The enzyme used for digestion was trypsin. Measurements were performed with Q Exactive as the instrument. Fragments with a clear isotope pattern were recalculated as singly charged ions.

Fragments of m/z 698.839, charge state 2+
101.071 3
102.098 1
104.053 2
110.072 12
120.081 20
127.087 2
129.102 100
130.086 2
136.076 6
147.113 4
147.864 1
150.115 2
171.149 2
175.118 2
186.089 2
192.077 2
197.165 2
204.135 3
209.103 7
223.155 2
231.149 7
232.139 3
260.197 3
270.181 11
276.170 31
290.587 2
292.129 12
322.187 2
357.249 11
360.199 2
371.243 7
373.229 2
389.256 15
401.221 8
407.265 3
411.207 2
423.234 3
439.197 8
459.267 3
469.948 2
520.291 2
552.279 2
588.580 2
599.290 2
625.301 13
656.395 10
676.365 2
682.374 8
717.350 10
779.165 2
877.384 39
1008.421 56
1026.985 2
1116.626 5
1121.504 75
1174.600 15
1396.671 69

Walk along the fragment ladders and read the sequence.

From precursor m/z 698.839 and charge 2+, the neutral mass comes to 1395.663 Da.

y ladder from the C-terminus, baseline water + proton = 19.018:
y1 175.118: +156.100 = R
y2 232.139: +57.021 = G
y3 360.199: +128.060 = Q
y4 459.267: +99.068 = V
y6 717.350: +258.083 = tentatively E + E
y7 877.384: +160.034 = C(+57.02)
y8 1008.421: +131.037 = M
y9 1121.504: +113.083 = L/I
Interval from the last y ion to the full peptide (MH+): 275.17 = a gap consistent with F + K

Here is the b series, read from the N-terminus and starting from a proton (1.007):
b2 276.170: +275.163 = a gap consistent with F + K
b3 389.256: +113.086 = L/I
b4 520.291: +131.035 = M

Sequence with mass gaps: [275.163 Da]LMC[+57.0215][258.083 Da]VQGR. Mass does not tell L from I, so L stands for either.

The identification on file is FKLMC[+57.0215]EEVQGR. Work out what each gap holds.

275.163 Da is FK, whose residues add up to 275.163.
258.083 Da is EE, whose residues add up to 258.085.
Peptide mass: 1395.664 Da (calculated).

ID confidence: very strong
Peaks accounted for:
y1: 175.118
y2: 232.139
y3: 360.199
y4: 459.267
y6: 717.350
y7: 877.384
y7++: 439.197
y8: 1008.421
y9: 1121.504
y10++: 625.301
b2: 276.170
b3: 389.256
b4: 520.291
b3-H2O: 371.243
precursor: 1396.671
internal-QG: 186.089
imm. Q: 101.071
imm. M: 104.053
imm. F: 120.081